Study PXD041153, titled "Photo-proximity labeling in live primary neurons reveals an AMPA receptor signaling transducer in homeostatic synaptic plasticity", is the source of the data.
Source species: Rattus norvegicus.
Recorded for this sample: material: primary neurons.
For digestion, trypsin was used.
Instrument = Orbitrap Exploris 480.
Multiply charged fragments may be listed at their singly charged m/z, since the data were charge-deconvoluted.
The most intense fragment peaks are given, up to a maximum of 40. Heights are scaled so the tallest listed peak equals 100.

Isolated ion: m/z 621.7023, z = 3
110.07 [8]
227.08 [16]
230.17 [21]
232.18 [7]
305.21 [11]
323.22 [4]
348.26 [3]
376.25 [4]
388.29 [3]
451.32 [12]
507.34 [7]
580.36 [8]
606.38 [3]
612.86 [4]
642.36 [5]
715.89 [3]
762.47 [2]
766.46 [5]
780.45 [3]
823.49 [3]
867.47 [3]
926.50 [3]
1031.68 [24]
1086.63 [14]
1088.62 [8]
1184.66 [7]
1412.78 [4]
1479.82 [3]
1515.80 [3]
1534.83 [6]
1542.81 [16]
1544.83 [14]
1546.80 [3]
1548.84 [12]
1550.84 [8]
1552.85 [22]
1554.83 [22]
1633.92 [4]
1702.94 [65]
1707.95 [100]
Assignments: 451.32 y1 | 580.36 y2 | 766.46 y4 | 926.50 y5 | 376.25 b1 | 1184.66 b5 | 642.36 b6++ | 1412.78 b7 | 348.26 a1 | 305.21 cleaved tag
Proposed peptides:
1. [+304.2071]-AK[+304.2071]EC[+57.0215]SVEK[+304.2071], 90%
Mods: a TMTpro tag on the N-terminus, a TMTpro tag on K2, carbamidomethylation on C4 and a TMTpro tag on K8
Precursor mass error: +5.2 ppm
Bond coverage: 6 of 7
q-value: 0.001